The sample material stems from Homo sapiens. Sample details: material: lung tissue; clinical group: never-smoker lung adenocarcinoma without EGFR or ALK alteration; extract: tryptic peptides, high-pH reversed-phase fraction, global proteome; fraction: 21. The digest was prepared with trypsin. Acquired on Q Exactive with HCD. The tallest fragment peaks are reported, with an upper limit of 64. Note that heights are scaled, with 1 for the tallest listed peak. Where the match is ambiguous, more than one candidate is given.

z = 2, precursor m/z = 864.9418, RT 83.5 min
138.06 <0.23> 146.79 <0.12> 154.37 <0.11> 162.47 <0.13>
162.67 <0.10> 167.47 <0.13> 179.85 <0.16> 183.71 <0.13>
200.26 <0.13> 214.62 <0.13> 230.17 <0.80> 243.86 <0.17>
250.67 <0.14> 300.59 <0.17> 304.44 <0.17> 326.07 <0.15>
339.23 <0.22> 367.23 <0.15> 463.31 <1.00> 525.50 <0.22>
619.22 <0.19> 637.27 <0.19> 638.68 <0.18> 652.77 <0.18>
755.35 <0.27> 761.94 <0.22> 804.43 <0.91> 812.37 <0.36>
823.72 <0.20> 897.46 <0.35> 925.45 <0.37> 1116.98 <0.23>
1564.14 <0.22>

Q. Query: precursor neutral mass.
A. By the relation M = (m/z − 1.00728) × 2, M is 1727.869 Da.

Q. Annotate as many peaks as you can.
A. {"y2 +SK(tmt)": 463.31, "y5 +PED": 804.43, "b1 +(tmt)-H": 367.23, "b4 +C(cam)NN": 755.35, "b5 +G": 812.37, "b6 +I": 925.45, "a1": 339.23, "a6": 897.46, "intact tag": 230.17}

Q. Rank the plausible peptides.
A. (tmt)-HC(cam)NNGIPEDSK(tmt) [high]